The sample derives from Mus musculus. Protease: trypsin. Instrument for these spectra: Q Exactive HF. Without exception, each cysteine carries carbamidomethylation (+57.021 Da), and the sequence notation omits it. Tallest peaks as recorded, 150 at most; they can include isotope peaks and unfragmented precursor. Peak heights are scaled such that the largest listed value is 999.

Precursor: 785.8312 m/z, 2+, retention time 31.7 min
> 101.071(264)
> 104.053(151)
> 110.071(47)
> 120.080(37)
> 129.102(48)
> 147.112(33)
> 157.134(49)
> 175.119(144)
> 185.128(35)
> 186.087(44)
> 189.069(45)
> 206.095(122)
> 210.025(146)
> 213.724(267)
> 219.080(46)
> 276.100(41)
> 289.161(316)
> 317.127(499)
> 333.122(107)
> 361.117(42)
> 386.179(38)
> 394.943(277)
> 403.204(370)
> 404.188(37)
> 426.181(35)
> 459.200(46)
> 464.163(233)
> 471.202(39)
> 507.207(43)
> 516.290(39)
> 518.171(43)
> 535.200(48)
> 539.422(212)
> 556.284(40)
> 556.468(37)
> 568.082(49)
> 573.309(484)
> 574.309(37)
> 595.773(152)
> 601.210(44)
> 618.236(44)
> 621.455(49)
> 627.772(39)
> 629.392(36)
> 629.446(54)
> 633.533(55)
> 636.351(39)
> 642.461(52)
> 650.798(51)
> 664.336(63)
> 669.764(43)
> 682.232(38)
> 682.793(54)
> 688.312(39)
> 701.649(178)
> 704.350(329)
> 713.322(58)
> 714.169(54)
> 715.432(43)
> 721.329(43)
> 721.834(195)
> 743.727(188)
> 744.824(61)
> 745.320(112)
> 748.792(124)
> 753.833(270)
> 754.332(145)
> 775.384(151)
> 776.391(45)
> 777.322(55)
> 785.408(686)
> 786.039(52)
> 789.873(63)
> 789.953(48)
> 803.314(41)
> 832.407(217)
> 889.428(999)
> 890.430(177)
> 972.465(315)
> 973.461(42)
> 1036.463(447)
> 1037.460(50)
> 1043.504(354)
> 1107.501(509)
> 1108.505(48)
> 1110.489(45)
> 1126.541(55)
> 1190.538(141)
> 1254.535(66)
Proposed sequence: MGQM[Oxidation]AM[Oxidation]GGAMGINNR
Assignment confidence: 99%
Mass error: -2.7 ppm
Explained intensity: 65%
Protein's organism: Mus musculus
Measured neutral mass: 1569.648 Da
Order taken from the database: M1-G2
Peak annotations:
- 889.43: y9
- 1107.50: y11
- 317.13: b3
- 573.31: y5
- 1036.46: y10
- 403.20: y3
- 1043.50: y11-CH4SO
- 704.35: y6
- 289.16: y2
- 972.47: y10-CH4SO
- 753.83: parent-CH4SO^2
- 101.07: immonium Q
- 464.16: b4
- 832.41: y8
- 890.43: y9 isotope
- 595.77: y12-CH4SO^2
- 104.05: immonium M
- 775.38: y7
- 754.33: parent-CH4SO^2 isotope
- 175.12: y1
- 1190.54: y12-CH4SO
- 333.12: GQM[Oxidation] internal
- 1254.54: y12
- 777.32: parent-NH3^2
- 1037.46: y10 isotope
- 1108.51: y11 isotope
- 535.20: b5
- 219.08: M[Oxidation]A internal
- 189.07: b2
- 776.39: y7 isotope
- 186.09: GQ internal
- 618.24: b6-CH4SO
- 507.21: a5
- 518.17: b5-NH3
- 973.46: y10-CH4SO isotope
- 803.31: b9-CH4SO
- 276.10: QM[Oxidation] internal
- 556.28: y5-NH3
- 471.20: b5-CH4SO
- 516.29: y4
- 627.77: y12^2
- 682.23: b6
- 386.18: y3-NH3
- 574.31: y5 isotope